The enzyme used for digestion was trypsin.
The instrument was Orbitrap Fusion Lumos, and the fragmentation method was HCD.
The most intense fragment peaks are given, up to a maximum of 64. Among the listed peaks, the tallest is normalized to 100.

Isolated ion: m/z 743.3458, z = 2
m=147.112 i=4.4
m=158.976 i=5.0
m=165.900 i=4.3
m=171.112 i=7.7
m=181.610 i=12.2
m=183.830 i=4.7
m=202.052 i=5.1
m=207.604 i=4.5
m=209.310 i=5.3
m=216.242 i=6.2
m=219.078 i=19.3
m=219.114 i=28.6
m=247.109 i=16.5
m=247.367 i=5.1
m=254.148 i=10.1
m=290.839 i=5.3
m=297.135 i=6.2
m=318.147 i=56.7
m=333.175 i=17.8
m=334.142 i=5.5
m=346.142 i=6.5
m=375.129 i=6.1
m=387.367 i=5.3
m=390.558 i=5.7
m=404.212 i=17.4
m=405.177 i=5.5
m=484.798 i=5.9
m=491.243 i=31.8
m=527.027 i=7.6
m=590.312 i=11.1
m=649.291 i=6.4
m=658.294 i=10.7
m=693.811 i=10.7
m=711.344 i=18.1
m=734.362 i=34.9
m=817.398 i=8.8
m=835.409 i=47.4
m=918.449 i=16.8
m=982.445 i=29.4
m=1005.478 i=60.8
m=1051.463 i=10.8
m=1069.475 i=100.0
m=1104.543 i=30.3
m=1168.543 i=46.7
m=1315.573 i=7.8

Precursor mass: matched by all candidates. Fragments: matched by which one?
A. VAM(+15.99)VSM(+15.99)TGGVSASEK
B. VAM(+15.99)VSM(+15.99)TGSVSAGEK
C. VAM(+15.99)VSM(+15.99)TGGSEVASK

Option B.

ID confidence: 99%
Explained peaks:
  147.112 y1
  171.112 b2
  219.078 internal AM(+15.99)
  219.114 internal M(+15.99)V-CO
  247.109 internal M(+15.99)V
  254.148 b3-CH4SO
  318.147 b3
  333.175 y3
  334.142 internal M(+15.99)VS
  404.212 y4
  405.177 internal AM(+15.99)VS
  491.243 y5
  590.312 y6
  649.291 y13-H2O++
  658.294 y13++
  693.811 y14++
  711.344 precursor-CH4SO++
  734.362 y8
  817.398 y9-H2O
  835.409 y9
  918.449 y10-CH4SO
  982.445 y10
  1005.478 y11-CH4SO
  1051.463 y11-H2O
  1069.475 y11
  1104.543 y12-CH4SO
  1168.543 y12
  1315.573 y13